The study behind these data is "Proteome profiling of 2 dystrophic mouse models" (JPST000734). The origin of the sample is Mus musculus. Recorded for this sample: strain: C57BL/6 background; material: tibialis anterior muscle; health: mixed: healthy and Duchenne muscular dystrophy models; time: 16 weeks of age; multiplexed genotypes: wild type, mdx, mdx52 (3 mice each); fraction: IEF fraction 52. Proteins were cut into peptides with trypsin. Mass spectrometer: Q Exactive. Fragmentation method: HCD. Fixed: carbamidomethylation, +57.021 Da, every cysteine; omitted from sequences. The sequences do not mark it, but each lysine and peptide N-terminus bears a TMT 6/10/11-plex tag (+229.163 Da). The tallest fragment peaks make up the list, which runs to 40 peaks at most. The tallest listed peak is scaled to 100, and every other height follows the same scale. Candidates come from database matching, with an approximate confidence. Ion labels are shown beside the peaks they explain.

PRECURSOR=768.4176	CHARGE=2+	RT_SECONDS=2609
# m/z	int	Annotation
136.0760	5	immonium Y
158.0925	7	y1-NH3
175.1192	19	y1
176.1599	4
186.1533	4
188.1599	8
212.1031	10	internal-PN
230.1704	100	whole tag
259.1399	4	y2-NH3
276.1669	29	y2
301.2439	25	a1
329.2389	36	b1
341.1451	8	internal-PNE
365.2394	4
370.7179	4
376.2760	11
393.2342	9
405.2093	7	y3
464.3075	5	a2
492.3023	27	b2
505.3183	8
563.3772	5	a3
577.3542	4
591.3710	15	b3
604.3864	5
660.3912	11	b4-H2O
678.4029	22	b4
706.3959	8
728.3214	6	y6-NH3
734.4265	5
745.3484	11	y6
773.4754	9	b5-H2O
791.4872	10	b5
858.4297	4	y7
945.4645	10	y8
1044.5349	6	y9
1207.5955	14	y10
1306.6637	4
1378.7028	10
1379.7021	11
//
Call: VYVSLPNEETR
Match confidence: 99%
Mods: only the fixed ones; Precursor error: +0.8 ppm; Bond coverage: 8 of 10; Source protein: Spastin (Spast, Q9QYY8); Residues: 502-512; Taxon: Mus musculus; Neutral mass: 1534.821 Da; Residues the ladder does not order: P6-E8